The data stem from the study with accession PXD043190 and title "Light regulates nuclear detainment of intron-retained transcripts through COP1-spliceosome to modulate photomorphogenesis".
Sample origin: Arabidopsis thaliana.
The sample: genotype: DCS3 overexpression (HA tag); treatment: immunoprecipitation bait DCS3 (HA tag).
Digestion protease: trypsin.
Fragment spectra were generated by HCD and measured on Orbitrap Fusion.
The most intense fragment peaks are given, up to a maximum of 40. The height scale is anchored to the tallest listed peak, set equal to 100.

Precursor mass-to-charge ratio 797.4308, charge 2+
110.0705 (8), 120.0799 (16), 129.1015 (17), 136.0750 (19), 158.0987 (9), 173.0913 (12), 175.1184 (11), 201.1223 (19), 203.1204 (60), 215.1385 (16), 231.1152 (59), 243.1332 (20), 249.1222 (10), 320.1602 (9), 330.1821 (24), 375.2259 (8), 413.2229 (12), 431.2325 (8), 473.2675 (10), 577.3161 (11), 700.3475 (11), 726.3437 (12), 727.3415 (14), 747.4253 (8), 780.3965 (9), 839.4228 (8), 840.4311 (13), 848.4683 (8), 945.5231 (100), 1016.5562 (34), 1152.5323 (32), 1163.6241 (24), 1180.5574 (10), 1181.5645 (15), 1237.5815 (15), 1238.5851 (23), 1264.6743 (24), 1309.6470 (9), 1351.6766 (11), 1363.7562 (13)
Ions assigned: 120.0799 imm. F, 129.1015 y1-H2O, 201.1223 internal VT, 203.1204 a2, 215.1385 internal LT, 231.1152 b2, 249.1222 internal TF, 320.1602 internal TFA, 330.1821 b3, 375.2259 y3, 413.2229 b4-H2O, 431.2325 b4, 473.2675 y9++, 577.3161 y5, 747.4253 y7, 848.4683 y8, 945.5231 y9, 1016.5562 y10, 1163.6241 y11, 1264.6743 y12, 1363.7562 y13
Proposed peptides: {"MVVTFAPTGLTTEVK": 0.99}
Error: -0.8 ppm
Share of listed intensity explained: 65%
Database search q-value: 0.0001
Termini: one end was not made by the enzyme
Order not fixed by the main ion series: M1-V2, G9-L10, E13-K15